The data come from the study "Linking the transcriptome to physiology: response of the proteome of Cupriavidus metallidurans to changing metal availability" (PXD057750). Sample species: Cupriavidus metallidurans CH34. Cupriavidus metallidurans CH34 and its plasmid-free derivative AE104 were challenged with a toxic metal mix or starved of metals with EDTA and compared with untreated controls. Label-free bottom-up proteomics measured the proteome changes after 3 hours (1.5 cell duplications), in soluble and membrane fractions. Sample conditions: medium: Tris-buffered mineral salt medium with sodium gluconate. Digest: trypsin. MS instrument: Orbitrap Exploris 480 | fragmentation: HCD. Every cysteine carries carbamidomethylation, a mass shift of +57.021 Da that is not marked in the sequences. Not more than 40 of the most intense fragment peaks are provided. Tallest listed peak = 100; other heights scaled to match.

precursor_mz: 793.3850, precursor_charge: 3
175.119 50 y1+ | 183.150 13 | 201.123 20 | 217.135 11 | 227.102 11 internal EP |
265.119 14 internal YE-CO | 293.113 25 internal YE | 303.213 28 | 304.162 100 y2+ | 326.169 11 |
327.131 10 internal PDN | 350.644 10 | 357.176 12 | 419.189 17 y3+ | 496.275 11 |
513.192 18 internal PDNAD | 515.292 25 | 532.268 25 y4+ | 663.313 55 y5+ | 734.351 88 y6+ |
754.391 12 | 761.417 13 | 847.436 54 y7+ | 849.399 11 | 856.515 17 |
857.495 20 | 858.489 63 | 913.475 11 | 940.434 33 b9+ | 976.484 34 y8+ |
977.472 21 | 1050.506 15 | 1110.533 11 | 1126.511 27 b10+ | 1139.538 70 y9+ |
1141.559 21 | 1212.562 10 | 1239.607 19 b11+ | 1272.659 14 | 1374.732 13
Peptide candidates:
1. VKAEPDNADWIYELAMLDER, 0.99
Chemical formula: C105H160N26O35S
Calculated monoisotopic mass: 2377.1260 Da
Mass error: +3.0 ppm
Intensity explained: 62%
Cleavages seen: 11 of 19
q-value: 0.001